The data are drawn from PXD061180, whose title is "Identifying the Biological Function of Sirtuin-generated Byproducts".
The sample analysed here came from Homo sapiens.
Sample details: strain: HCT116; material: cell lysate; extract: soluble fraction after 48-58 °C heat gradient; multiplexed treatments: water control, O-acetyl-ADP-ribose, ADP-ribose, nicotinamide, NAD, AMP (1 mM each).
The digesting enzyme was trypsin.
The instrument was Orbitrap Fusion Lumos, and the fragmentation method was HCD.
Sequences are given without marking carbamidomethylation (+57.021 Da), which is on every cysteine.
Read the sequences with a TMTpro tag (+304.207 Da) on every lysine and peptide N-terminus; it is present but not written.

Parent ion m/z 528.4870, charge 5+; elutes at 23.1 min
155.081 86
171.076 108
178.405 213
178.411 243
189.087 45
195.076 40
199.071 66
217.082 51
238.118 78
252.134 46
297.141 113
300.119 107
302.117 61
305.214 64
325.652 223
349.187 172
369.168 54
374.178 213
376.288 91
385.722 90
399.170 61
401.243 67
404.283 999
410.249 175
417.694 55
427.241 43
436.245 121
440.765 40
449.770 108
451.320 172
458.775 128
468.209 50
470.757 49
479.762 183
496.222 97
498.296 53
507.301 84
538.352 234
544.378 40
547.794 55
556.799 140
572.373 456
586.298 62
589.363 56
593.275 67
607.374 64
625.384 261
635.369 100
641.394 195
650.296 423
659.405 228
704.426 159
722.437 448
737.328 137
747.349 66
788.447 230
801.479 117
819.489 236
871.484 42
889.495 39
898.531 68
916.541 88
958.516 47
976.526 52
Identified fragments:
| m/z | ion |
|---|---|
| 155.081 | int(PG) |
| 171.076 | int(TS-H2O) |
| 189.087 | int(TS) |
| 199.071 | int(SE-H2O) |
| 217.082 | int(SE) |
| 252.134 | int(PGP) |
| 302.117 | int(PM(+15.99)G) |
| 305.214 | tag ion |
| 349.187 | int(PGPP) |
| 376.288 | a1 |
| 399.170 | int(PPM(+15.99)G) |
| 401.243 | y5-H2O++ |
| 404.283 | b1 |
| 410.249 | y5++ |
| 449.770 | y6-H2O++ |
| 451.320 | y1 |
| 458.775 | y6++ |
| 496.222 | int(PPPM(+15.99)G) |
| 498.296 | y7-H2O++ |
| 507.301 | y7++ |
| 538.352 | y2 |
| 544.378 | a3 |
| 572.373 | b3 |
| 593.275 | int(PGPPPM(+15.99)) |
| 607.374 | y3-H2O |
| 625.384 | y3 |
| 641.394 | b4-H2O |
| 659.405 | b4 |
| 704.426 | y4-H2O |
| 722.437 | y4 |
| 788.447 | b5 |
| 801.479 | y5-H2O |
| 819.489 | y5 |
| 871.484 | b6-H2O |
| 889.495 | b6 |
| 898.531 | y6-H2O |
| 916.541 | y6 |
| 958.516 | b7-H2O |
| 976.526 | b7 |
Putative IDs:
1) VPASETSPGPPPM(+15.99)GPPPPSSK (confident, 99%)
Mods: oxidation on M13 | Formula: C105[13C]14H190N24[15N]4O36S | Monoisotopic mass: 2637.3969 Da | Error: +0.6 ppm | Bonds covered: 13 of 20 | Source protein: Steroid receptor RNA activator 1 (SRA1, Q9HD15) | Position in protein: 51-71 | Neutral mass: 2637.399 Da